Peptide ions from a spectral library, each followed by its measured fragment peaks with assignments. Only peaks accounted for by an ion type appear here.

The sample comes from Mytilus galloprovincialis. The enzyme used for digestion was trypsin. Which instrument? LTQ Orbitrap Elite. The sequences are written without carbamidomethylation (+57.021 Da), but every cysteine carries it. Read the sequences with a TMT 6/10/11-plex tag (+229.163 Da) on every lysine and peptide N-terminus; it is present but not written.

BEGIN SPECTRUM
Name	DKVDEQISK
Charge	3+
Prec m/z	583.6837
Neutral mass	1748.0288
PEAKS
230.170   100 [cleaved tag]
345.197   15 [b1]
376.276   23 [y1]
463.308   76 [y2]
576.392   28 [y3]
704.447   14 [y4]
833.497   38 [y5]
916.543   16 [b4]
948.515   21 [y6]
1045.589   11 [b5]
1047.597   10 [y7]
1173.647   9 [b6]
END SPECTRUM
Confidence: 99%

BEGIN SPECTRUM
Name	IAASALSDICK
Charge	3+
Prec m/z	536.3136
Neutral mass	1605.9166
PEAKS
201.123   8 [int(LS)]
230.170   32 [cleaved tag]
315.259   8 [a1]
343.254   22 [b1]
376.276   19 [y1]
414.291   10 [b2]
457.331   3 [a3]
485.328   18 [b3]
519.275   3 [y2-NH3]
544.363   5 [a4]
554.350   26 [b4-H2O]
572.360   58 [b4]
615.403   15 [a5]
625.387   20 [b5-H2O]
643.397   100 [b5]
649.390   11 [y3]
756.481   17 [b6]
764.414   8 [y4]
825.500   5 [b7-H2O]
843.506   7 [b7]
851.444   7 [y5]
958.539   50 [b8]
END SPECTRUM
Confidence: 99%

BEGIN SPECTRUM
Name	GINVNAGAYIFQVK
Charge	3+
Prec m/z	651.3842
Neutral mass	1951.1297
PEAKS
120.081   44 [F immonium]
136.075   100 [Y immonium]
230.170   44 [cleaved tag]
376.276   58 [y1]
475.344   37 [y2]
514.318   35 [b3]
585.391   11 [y3-H2O]
603.400   42 [y3]
613.385   35 [b4]
727.429   32 [b5]
750.471   61 [y4]
798.466   18 [b6]
855.484   56 [b7]
926.522   92 [b8]
1089.592   48 [b9]
END SPECTRUM
Confidence: 99%